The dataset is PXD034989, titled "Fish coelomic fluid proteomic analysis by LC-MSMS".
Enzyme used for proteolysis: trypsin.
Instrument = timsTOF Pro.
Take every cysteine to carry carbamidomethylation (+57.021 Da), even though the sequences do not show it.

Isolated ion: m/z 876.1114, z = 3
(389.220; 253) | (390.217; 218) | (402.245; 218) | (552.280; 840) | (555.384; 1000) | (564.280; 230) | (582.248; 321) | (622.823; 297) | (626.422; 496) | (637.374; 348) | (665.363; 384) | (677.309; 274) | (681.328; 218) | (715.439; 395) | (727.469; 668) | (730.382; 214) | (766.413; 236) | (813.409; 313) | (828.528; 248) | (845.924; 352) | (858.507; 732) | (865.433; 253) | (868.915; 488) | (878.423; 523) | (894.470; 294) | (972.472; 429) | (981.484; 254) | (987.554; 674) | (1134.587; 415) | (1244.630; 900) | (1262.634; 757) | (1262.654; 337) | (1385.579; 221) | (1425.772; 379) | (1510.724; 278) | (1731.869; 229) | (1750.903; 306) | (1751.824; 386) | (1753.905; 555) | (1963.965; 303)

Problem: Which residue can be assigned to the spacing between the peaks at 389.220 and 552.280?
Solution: Taking the difference yields 163.060, in agreement with tyrosine (Y), residue mass 163.063.

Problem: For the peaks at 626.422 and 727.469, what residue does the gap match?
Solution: The gap amounts to 101.047; the matching residue is threonine (T) at residue mass 101.048.

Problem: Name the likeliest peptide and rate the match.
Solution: LFQYITGANEGGIQM(+15.99)EMTAPVLVK 99%

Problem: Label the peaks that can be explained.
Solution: 555.384 [y5]; 626.422 [y6]; 727.469 [y7]; 858.507 [y8]; 987.554 [y9]; 1134.587 [y10]; 1262.654 [y11]; 981.484 [y19++]; 389.220 [b3]; 552.280 [b4]; 665.363 [b5]; 766.413 [b6]; 894.470 [b8]; 1244.630 [y11-H2O]; 622.823 [y11-H2O++]; 1425.772 [y14-CH4SO]; 972.472 [y19-H2O++]; 637.374 [a5]

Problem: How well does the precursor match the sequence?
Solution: Calculated m/z 876.1134 implies an error of -2.2 ppm.